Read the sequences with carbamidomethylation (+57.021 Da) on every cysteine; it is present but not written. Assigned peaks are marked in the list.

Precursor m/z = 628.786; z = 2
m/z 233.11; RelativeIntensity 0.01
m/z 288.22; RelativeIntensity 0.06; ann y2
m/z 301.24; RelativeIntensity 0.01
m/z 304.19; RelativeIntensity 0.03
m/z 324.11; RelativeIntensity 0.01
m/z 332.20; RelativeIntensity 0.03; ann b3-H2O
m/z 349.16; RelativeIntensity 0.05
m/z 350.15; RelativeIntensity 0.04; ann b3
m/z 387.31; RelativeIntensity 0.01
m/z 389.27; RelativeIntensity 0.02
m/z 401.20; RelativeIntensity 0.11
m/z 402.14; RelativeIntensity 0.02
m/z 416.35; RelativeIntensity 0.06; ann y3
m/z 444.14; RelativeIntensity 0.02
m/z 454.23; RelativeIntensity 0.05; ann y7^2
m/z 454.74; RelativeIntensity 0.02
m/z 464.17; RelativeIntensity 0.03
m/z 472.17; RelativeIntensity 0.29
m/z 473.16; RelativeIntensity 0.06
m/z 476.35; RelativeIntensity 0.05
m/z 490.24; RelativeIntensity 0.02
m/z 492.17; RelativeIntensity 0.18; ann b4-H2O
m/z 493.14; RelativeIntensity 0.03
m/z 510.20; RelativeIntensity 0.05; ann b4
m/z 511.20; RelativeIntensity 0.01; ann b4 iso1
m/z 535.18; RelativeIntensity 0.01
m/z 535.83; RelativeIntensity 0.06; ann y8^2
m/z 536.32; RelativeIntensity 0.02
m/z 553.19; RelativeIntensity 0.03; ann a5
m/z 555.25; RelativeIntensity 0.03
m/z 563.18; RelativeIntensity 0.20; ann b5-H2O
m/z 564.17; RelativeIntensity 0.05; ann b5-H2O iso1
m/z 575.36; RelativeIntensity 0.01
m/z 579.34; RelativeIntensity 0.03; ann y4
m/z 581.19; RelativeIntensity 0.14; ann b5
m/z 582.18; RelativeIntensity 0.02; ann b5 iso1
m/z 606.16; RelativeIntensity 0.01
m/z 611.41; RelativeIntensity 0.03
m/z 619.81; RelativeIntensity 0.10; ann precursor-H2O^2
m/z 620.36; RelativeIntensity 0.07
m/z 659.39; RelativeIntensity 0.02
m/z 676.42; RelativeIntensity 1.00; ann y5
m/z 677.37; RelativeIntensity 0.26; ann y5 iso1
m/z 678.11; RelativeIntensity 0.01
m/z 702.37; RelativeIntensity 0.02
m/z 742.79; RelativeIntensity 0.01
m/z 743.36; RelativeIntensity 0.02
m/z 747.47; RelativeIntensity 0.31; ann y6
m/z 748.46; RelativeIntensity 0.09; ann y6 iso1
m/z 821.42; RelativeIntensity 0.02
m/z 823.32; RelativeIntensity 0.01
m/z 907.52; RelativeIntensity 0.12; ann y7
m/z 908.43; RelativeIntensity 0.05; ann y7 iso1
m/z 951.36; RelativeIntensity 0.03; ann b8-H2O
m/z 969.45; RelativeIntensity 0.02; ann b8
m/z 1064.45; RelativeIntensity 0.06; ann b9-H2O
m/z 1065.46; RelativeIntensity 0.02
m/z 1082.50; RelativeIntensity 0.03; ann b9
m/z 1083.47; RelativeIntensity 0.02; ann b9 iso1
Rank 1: EGYCAPYQIR, firm
PTMs: only the fixed ones | Chemical formula: C55H81N15O17S | Share of listed intensity explained: 73% | Bonds covered: 8 of 9 | Organism: Prymnesium parvum

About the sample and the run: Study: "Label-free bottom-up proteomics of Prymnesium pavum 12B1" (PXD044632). Origin (species): Prymnesium parvum. Digestion: trypsin. Acquisition: CID on Orbitrap Fusion. Expect fragment mass errors of up to 0.5 m/z.